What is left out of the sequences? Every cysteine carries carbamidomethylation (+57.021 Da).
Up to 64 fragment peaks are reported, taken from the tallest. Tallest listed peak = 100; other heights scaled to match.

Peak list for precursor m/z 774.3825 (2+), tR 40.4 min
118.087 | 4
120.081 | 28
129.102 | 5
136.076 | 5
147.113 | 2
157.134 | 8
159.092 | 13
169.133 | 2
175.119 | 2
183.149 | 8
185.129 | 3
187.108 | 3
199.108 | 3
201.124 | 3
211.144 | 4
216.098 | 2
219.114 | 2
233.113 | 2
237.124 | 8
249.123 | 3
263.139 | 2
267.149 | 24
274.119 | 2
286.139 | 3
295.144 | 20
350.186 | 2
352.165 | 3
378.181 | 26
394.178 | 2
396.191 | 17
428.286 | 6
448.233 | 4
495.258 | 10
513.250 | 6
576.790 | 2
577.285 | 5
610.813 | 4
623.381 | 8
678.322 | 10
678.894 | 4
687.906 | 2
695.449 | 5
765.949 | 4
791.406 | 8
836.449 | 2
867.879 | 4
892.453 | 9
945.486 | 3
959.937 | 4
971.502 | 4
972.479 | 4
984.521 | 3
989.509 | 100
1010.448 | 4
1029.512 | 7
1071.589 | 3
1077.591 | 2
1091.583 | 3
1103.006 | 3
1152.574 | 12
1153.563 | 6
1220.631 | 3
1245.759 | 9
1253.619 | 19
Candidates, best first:
  FFTYPTLTEICR (99%)
Mods: only the fixed ones
Chemical formula: C72H106N16O20S
Calculated monoisotopic mass: 1546.7490 Da
Intensity explained: 62%
Species: Homo sapiens
Order not shown by the fragments: T8-E9, I10-C11
Peaks accounted for: 175.119 (y1), 448.233 (y3), 678.322 (y5), 791.406 (y6), 892.453 (y7), 989.509 (y8), 495.258 (y8 2+), 1152.574 (y9), 576.790 (y9 2+), 1253.619 (y10), 295.144 (b2), 396.191 (b3), 972.479 (y8-NH3), 378.181 (b3-H2O), 267.149 (a2), 199.108 (int(PT)), 249.123 (int(FT)), 120.081 (imm F), 136.076 (imm Y)

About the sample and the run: Organism of origin: Homo sapiens. Recorded for this sample: run type: fraction series; strain: Hep3B; material: cells; health: hepatocellular carcinoma; method: Q Exactive, data-dependent LC-MS/MS; fraction: fraction 17. For these spectra the fragmentation method was HCD.